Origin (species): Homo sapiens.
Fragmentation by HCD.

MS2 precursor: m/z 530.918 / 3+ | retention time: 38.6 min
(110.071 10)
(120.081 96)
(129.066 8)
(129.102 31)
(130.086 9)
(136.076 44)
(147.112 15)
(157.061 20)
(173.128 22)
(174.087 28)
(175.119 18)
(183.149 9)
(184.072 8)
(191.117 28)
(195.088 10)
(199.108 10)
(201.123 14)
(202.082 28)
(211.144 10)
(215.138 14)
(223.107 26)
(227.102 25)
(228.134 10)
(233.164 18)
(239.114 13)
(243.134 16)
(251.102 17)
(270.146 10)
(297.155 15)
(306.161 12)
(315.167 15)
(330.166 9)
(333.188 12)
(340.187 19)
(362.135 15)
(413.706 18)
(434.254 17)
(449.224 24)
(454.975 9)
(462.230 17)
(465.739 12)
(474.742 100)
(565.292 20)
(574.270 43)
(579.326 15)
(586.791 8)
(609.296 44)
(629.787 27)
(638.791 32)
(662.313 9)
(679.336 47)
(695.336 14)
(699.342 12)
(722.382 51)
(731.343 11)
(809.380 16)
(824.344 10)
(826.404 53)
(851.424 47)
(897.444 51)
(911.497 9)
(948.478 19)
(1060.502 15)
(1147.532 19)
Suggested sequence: NSLESYAFNM[+15.9949]KATV, 0.99
Chemical formula: C69H107N17O24S | Intensity explained: 50% | Species: Homo sapiens | Order not shown by the fragments: N1-S2, M10-V14
Annotated peaks: y5 (565.292) | y6 (679.336) | y7 (826.404) | y7++ (413.706) | y8 (897.444) | y8++ (449.224) | y9 (1060.502) | y10 (1147.532) | y10++ (574.270) | y11++ (638.791) | y12++ (695.336) | b2 (202.082) | b3 (315.167) | y2-H2O (201.123) | y6-NH3 (662.313) | y7-NH3 (809.380) | y11-H2O++ (629.787) | b2-H2O (184.072) | b3-H2O (297.155) | a2 (174.087) | internal LE-CO (215.138) | internal SY-CO (223.107) | internal LE (243.134) | internal SY (251.102) | imm(F) (120.081) | imm(Y) (136.076)